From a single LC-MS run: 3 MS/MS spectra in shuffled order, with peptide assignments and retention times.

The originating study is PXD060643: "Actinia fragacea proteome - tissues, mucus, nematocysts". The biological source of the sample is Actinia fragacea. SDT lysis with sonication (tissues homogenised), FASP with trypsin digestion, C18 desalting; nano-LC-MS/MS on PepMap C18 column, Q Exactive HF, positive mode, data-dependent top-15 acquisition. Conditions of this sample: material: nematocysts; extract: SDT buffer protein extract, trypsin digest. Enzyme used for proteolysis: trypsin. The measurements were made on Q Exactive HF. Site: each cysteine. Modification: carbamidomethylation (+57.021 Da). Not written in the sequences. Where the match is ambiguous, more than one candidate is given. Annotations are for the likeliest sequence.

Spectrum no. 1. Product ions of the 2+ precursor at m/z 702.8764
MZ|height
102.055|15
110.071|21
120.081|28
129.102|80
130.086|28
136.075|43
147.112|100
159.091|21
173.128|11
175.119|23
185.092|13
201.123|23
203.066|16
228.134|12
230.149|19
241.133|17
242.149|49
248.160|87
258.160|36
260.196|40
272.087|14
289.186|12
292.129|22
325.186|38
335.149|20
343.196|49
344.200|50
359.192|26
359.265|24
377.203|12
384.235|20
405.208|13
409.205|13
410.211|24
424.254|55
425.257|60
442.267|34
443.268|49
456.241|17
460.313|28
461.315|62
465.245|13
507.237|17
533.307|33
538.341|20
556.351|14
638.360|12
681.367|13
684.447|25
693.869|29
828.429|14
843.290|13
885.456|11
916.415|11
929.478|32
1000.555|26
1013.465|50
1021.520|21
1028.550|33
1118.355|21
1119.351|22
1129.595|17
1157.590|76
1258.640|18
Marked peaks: 102.055 -> immonium E, 120.081 -> immonium F, 129.102 -> y1-H2O+, 130.086 -> y1-NH3+, 147.112 -> y1+, 228.134 -> b2+, 230.149 -> y2-H2O+, 248.160 -> y2+, 359.192 -> y3-H2O+, 377.203 -> y3+, 384.235 -> b3+, 456.241 -> b8-H2O++, 465.245 -> b8++, 681.367 -> b6+, 693.869 -> precursor-H2O++, 828.429 -> b7+, 929.478 -> b8+, 1000.555 -> a9+, 1021.520 -> y9+, 1028.550 -> b9+, 1129.595 -> a10+, 1157.590 -> b10+, 1258.640 -> b11+
Assignment: INRPAEFTVETK, 99%
Recorded at 32.8 min

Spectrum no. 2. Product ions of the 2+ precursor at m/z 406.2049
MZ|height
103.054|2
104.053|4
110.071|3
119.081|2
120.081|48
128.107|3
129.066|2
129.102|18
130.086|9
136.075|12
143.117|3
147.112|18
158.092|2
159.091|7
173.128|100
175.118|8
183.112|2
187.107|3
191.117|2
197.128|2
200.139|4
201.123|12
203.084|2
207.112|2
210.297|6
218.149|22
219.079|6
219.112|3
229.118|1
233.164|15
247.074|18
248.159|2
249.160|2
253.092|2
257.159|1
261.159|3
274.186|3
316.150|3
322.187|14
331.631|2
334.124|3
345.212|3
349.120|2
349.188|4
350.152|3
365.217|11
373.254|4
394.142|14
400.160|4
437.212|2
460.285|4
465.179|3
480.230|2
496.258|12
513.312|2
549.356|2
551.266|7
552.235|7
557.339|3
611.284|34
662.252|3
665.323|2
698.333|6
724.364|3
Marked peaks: 104.053 -> immonium M, 120.081 -> immonium F, 129.102 -> y1-H2O+, 130.086 -> y1-NH3+, 147.112 -> y1+, 173.128 -> a2+, 183.112 -> b2-H2O+, 191.117 -> internal FA-CO, 200.139 -> y2-H2O+, 201.123 -> b2+, 218.149 -> y2+, 219.079 -> internal DM-CO, 219.112 -> internal FA, 229.118 -> internal LD, 247.074 -> internal DM, 316.150 -> b3+, 350.152 -> internal MFA, 365.217 -> y3+, 394.142 -> internal DMF, 465.179 -> internal DMFA, 496.258 -> y4+, 611.284 -> y5+, 724.364 -> y6+
Assignment: SLDMFAK, 99%
Recorded at 38.8 min

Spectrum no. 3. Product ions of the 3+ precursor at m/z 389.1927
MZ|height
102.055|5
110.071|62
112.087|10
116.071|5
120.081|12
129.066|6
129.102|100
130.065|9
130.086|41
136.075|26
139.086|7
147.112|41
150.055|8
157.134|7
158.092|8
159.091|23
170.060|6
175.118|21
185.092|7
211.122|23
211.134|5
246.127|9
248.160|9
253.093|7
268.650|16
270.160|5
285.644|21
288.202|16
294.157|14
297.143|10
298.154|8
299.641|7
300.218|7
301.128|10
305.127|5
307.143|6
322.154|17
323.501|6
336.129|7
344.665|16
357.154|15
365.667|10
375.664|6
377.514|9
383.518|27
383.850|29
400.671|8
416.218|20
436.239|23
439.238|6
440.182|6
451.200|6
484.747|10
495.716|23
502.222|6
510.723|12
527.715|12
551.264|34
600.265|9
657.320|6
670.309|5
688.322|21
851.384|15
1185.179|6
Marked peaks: 110.071 -> immonium H, 116.071 -> y2-NH3++, 129.102 -> y1-H2O+, 130.086 -> y1-NH3+, 136.075 -> immonium Y, 147.112 -> y1+, 158.092 -> b2++, 159.091 -> immonium W, 248.160 -> y2+, 253.093 -> internal HD, 298.154 -> b2-NH3+, 299.641 -> b4-NH3++, 301.128 -> internal YH, 344.665 -> y6++, 357.154 -> b5-NH3++, 365.667 -> b5++, 383.518 -> precursor-NH3+++, 383.850 -> precursor-NH3+++ iso1, 400.671 -> b6-NH3++, 436.239 -> y4+, 510.723 -> y8-NH3++, 551.264 -> y5+, 670.309 -> y6-H2O+, 688.322 -> y6+, 851.384 -> y7+
Assignment: KWYHDSTTK, 98%
Recorded at 8.8 min